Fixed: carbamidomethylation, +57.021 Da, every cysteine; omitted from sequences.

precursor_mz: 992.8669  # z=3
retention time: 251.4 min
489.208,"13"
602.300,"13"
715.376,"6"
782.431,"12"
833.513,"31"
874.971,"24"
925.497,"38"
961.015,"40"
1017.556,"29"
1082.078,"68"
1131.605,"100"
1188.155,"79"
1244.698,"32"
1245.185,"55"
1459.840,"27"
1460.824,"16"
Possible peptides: {"AGSCLLLVELATGQPFQSRDPSYLLLK": 0.90}
Formula: C134H218N34O40S; Calculated mass: 2975.5790 Da; Intensity explained: 83%; Bonds covered: 10 of 26; Taxon: Pseudomonas putida; Precursor neutral mass: 2975.579 Da
Peak identities: y20++ (1131.605), y21++ (1188.155), y19++ (1082.078), y17++ (961.015), y16++ (925.497), y22++ (1244.698), y7 (833.513), y18++ (1017.556), y15++ (874.971), b5 (489.208), b6 (602.300), y13++ (782.431), b7 (715.376)

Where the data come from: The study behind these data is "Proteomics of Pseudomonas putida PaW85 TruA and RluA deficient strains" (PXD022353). organism=Pseudomonas putida KT2440. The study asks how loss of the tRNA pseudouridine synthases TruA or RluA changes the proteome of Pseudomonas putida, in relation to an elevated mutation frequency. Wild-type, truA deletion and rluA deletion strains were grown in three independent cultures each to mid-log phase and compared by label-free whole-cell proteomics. The proteins underwent trypsin digestion. Acquired on LTQ Orbitrap XL.